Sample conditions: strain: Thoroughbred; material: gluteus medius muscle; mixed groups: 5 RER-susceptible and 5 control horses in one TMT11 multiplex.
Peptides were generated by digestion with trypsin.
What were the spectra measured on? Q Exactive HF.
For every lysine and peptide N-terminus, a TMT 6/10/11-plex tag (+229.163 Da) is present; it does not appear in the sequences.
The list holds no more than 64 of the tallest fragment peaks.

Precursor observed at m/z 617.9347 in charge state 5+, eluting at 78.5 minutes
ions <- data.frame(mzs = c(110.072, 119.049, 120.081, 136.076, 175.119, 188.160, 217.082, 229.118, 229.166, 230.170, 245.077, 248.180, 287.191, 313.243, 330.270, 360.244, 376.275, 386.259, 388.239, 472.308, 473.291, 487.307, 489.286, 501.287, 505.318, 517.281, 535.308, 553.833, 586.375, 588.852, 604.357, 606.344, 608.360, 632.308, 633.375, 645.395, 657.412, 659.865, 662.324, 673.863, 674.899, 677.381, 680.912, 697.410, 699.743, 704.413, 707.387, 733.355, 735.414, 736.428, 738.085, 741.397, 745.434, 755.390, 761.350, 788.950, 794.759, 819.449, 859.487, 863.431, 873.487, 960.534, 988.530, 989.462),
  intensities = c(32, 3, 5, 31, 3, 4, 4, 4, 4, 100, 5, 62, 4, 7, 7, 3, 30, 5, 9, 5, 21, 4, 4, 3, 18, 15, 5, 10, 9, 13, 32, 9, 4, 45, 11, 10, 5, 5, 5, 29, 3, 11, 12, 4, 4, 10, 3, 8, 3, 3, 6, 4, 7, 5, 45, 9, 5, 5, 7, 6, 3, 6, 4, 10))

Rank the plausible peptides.
1) GTEDELDKYSEALKDAQEK, 99%

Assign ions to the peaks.
230.17 = whole tag | 632.31 = b4 | 761.35 = b5 | 136.08 = immonium Y | 376.28 = y1 | 673.86 = b8^2 | 473.29 = int DK | 505.32 = y2 | 517.28 = b3 | 588.85 = y6^2 | 680.91 = y8^2 | 633.38 = y3 | 989.46 = b7 | 704.41 = y4 | 645.40 = y7^2 | 388.24 = b2 | 788.95 = y10^2 | 586.38 = int LDK | 733.36 = a5 | 745.43 = y9^2 | 738.09 = y13^3 | 863.43 = b11^2 | 794.76 = b15^3 | 657.41 = int ALKD | 245.08 = int ED | 755.39 = b9^2 | 217.08 = int SE | 287.19 = b1 | 489.29 = a3 | 699.74 = y12^3 | 487.31 = y2-H2O | 608.36 = int KYS | 229.12 = int LD | 360.24 = a2 | 736.43 = y9-H2O^2

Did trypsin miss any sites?
2 altogether: after K8 and K14.

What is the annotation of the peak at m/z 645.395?
The peak at m/z 645.395 is the ion y7^2, which here means the last 7 residues (LKDAQEK), charge 2+.

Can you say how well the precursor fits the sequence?
From the calculated m/z, 617.9400, an error of -8.6 ppm follows.

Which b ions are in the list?
b1, b2, b3, b4, b5, b7, b8, b9, b11 and b15.